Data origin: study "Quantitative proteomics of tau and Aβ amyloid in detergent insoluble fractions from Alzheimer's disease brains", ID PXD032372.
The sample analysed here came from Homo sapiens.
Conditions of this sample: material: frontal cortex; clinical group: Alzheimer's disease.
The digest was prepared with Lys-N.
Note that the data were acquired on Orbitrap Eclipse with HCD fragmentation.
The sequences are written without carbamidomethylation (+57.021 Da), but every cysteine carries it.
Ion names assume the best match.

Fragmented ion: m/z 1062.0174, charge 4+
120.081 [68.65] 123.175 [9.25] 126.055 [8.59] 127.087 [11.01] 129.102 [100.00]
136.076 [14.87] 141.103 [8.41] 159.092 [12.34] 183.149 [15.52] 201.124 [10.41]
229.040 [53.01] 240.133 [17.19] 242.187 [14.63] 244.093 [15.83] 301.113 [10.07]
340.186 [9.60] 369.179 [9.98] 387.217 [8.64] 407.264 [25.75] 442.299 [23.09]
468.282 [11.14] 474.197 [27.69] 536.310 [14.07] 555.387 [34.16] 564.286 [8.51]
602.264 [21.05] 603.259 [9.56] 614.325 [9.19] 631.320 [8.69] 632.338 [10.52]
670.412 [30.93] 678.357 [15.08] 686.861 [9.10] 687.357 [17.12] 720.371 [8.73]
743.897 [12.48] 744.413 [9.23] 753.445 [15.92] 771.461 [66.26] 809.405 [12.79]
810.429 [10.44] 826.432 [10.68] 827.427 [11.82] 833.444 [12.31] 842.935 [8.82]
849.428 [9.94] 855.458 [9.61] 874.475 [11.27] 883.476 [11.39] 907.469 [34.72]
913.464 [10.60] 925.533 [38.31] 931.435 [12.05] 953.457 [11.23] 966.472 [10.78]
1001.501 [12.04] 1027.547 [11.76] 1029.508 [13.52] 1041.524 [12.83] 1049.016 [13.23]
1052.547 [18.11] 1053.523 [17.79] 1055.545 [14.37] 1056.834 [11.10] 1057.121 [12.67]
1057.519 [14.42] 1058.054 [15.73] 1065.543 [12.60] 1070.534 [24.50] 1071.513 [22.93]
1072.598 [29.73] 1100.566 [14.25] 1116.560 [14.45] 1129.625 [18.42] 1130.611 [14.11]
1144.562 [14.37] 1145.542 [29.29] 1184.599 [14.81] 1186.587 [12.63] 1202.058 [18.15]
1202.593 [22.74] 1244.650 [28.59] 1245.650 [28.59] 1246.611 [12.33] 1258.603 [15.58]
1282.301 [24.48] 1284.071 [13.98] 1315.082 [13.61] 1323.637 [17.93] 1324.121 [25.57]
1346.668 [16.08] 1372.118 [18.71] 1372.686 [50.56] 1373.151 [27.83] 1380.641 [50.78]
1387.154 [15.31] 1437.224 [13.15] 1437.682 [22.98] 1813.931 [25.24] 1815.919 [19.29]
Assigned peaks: 120.081 -> immonium F, 136.076 -> immonium Y, 159.092 -> immonium W, 201.124 -> internal TV, 242.187 -> b2, 244.093 -> internal DQ, 301.113 -> internal GDQ, 340.186 -> internal EPI, 407.264 -> y3, 442.299 -> b4, 468.282 -> internal PIEK, 474.197 -> internal PGFGD, 536.310 -> y4, 555.387 -> b5, 614.325 -> b12-NH3++, 670.412 -> b6, 678.357 -> b13-NH3++, 686.861 -> b13++, 753.445 -> b7-H2O, 771.461 -> b7, 809.405 -> y6-H2O, 827.427 -> y6, 907.469 -> y14++, 913.464 -> b17-NH3++, 925.533 -> b9, 1057.519 -> precursor-H2O++++, 1070.534 -> y8, 1072.598 -> b10, 1129.625 -> b11, 1202.058 -> y18++, 1244.650 -> b12, 1245.650 -> b12 iso1, 1315.082 -> y20-NH3++, 1323.637 -> y20++, 1346.668 -> y10, 1372.118 -> y21-NH3++, 1372.686 -> b13, 1380.641 -> y21++, 1813.931 -> y14
Potential peptides: {"KLTVIDTPGFGDQINNENCWEPIEKYINEQYEKFL": "secure"}
Mods: only the fixed ones | Calculated monoisotopic mass: 4244.0412 Da | Precursor error: -0.2 ppm | Share of listed intensity explained: 48% | Bonds covered: 19 of 34 | Protein's organism: Homo sapiens